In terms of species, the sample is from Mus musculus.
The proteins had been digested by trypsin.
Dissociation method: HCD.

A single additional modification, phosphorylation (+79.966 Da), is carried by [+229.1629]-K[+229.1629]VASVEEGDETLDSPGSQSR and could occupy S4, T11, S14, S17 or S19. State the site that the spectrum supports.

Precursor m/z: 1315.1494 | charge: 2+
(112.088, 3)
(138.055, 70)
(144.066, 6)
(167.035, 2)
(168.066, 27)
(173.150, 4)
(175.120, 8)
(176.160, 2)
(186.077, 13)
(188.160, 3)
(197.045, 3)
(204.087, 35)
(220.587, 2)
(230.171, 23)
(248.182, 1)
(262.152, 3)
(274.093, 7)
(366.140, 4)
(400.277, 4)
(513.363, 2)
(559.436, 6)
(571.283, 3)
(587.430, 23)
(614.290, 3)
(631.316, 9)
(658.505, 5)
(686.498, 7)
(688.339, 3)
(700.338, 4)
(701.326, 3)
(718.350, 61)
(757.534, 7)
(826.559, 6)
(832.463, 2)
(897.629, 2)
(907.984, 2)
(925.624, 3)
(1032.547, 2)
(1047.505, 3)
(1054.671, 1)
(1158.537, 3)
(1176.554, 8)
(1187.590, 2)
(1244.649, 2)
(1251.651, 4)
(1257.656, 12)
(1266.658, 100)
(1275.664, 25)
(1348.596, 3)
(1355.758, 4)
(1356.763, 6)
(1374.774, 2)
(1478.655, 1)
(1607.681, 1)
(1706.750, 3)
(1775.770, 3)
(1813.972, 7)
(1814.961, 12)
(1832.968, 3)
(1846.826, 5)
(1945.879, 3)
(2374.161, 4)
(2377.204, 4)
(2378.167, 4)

Modified at S4: [+229.1629]-K[+229.1629]VAS[+79.9663]VEEGDETLDSPGSQSR. When tested against y_10 at 1047.505, y_11 at 1176.554 and y_13 at 1348.596, the placement at S4 holds and the placement at T11 does not. Evidence: y_7 at 718.350, y_11 at 1176.554 and y_13 at 1348.596. Fits S4. Does not fit S14. Take y_6 at 631.316, y_7 at 718.350 and y_11 at 1176.554: this evidence fits S4 and not S17.

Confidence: confident
Assigned peaks: imm. R-NH3 112.088, y_1 175.120, cleaved tag 230.171, y_2 262.152, a_1 559.436, b_1 587.430, y_6-NH3 614.290, y_6 631.316, a_2 658.505, b_2 686.498, y_7-H2O 700.338, y_7-NH3 701.326, y_7 718.350, b_3 757.534, b_4-H3PO4 826.559, b_5-H3PO4 925.624, y_10 1047.505, b_6-H3PO4 1054.671, y_11-H2O 1158.537, y_11 1176.554, y_13 1348.596, b_9-H3PO4 1355.758, b_9-H3PO4 iso1 1356.763, b_13-H3PO4 1813.972, b_13-H3PO4 iso1 1814.961